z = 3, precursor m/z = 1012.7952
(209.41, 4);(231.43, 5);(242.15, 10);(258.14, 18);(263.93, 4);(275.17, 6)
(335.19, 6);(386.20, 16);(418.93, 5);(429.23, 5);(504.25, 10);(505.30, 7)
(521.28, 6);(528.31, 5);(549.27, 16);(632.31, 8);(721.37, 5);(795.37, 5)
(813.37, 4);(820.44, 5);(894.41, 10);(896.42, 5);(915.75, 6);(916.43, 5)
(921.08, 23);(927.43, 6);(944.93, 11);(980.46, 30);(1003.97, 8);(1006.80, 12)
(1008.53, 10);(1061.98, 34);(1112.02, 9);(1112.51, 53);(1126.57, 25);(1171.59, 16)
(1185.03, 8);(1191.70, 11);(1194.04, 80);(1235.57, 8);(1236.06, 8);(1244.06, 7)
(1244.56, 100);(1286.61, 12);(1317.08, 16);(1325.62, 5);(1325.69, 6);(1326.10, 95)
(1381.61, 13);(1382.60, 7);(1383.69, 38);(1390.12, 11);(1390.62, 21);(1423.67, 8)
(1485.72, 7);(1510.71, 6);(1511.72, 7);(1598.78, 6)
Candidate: SGLQYTYTYATNYSHN[+0.9840]YTSVSEGLTSK - confident, 99%
PTMs: deamidation on N16; Error: -1.1 ppm; Observed mass: 3035.364 Da; Order not fixed by the main ion series: S1-L3, N12-Y13, T18-S19, S21-E22, G23-L24, T25-K27
Peak labels: 335.19: y3 +TSK, 505.30: y5 +GL, 721.37: y7 +SE, 820.44: y8 +V, 1008.53: y10 +TS, 1171.59: y11 +Y, 1286.61: y12 +N[+0.9840], 1423.67: y13 +H, 1510.71: y14 +S, 894.41: y16 2+ +NY, 944.93: y17 2+ +T, 980.46: y18 2+ +A, 1061.98: y19 2+ +Y, 1112.51: y20 2+ +T, 1194.04: y21 2+ +Y, 1244.56: y22 2+ +T, 1326.10: y23 2+ +Y, 1390.12: y24 2+ +Q, 258.14: b3 +SGL, 386.20: b4 +Q, 549.27: b5 +Y, 1185.03: y21-H2O 2+, 1235.57: y22-H2O 2+, 1236.06: y22-NH3 2+, 1317.08: y23-H2O 2+, 1381.61: y24-NH3 2+, 632.31: b6-H2O, 795.37: b7-H2O, 896.42: b8-H2O, 521.28: a5, 1006.80: p-H2O 3+, 242.15: int LQ, 1390.62: y24 2+ isotope, 1511.72: y14 isotope

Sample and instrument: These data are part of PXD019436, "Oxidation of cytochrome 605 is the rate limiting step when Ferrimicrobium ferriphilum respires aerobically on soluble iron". The sample was prepared from Ferrimicrobium acidiphilum DSM 19497. Sample details: strain: DSM 19497; material: cells. The proteins underwent trypsin digestion. Which instrument and fragmentation? Orbitrap Fusion and HCD.